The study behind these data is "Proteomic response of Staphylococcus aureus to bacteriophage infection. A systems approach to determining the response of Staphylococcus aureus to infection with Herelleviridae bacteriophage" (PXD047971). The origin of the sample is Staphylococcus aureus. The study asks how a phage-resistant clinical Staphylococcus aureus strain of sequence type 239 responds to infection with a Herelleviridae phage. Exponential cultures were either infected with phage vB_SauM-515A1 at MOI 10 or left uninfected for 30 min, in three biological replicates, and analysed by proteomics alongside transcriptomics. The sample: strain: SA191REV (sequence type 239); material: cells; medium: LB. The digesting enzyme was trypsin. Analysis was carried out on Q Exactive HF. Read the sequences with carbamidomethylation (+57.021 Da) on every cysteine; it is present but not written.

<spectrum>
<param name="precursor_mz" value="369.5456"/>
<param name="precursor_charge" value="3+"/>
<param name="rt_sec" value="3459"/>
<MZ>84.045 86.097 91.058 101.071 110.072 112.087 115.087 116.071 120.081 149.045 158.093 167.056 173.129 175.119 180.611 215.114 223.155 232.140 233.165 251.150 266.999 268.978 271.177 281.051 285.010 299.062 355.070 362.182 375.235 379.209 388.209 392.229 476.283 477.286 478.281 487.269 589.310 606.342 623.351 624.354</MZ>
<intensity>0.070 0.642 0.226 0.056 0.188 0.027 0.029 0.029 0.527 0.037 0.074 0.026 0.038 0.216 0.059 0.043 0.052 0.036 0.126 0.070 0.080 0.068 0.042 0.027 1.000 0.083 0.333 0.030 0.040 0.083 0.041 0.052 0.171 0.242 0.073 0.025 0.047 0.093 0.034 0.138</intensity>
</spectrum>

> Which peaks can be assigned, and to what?
84.05 = Q-NH3 immonium, 86.10 = L/I immonium, 101.07 = Q immonium, 110.07 = H immonium, 112.09 = R-NH3 immonium, 120.08 = F immonium, 158.09 = y1-NH3, 175.12 = y1, 215.11 = y2-NH3, 223.16 = a2, 232.14 = y2, 251.15 = b2, 362.18 = y3-NH3, 379.21 = y3, 388.21 = b3, 478.28 = y4, 589.31 = y5-NH3, 606.34 = y5

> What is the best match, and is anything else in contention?
HIHLQVFGR, almost certain, 99%

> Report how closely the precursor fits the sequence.
The computed m/z is 369.5454; the error is therefore +0.4 ppm.